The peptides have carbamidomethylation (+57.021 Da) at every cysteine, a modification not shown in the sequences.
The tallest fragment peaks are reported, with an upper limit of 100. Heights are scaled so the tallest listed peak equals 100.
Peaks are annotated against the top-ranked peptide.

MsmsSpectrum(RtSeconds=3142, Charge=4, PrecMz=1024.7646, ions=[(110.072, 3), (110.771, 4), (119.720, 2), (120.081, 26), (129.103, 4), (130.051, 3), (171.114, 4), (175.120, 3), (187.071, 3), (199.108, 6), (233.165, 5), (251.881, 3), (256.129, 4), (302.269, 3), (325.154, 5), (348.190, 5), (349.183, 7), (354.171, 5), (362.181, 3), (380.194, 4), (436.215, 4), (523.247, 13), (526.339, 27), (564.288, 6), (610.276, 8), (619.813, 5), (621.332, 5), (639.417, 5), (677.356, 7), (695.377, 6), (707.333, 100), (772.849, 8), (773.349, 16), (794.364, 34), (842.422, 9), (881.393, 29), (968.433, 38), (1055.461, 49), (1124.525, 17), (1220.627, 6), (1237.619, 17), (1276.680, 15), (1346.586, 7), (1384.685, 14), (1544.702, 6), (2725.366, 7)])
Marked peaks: 707.333 -> y7, 1055.461 -> y11, 968.433 -> y10, 794.364 -> y8, 881.393 -> y9, 120.081 -> imm F, 1124.525 -> b10, 1237.619 -> b11, 773.349 -> y16(2+) 13C, 1384.685 -> b12, 523.247 -> y5, 610.276 -> y6, 772.849 -> y16(2+), 349.183 -> y3, 1346.586 -> y14, 1544.702 -> y16, 1220.627 -> b35(3+), 199.108 -> internal-PT, 621.332 -> b5, 354.171 -> y7(2+), 436.215 -> y4, 256.129 -> internal-PTG, 380.194 -> b3, 171.114 -> internal-LG, 362.181 -> b3-H2O, 175.120 -> y1, 110.072 -> imm H, 187.071 -> internal-EG
Top candidate: ELHLQSTEGEIFLNAETIKLGNLPTGSFSSSSPSSSSSR as its M+1 isotope, probability 0.70; else ELHLQSTEGEIFLN[+0.9840]AETIKLGNLPTGSFSSSSPSSSSSR, probability 0.15
The extra dalton could be deamidation or an isotope peak.
Protein match: Zeta-sarcoglycan (SGCZ, Q96LD1); Species: Homo sapiens; Observed mass: 4095.029 Da (M+1 peak)

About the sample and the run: Source organism: Homo sapiens. Proteolysis: trypsin. Fragmentation was carried out by HCD.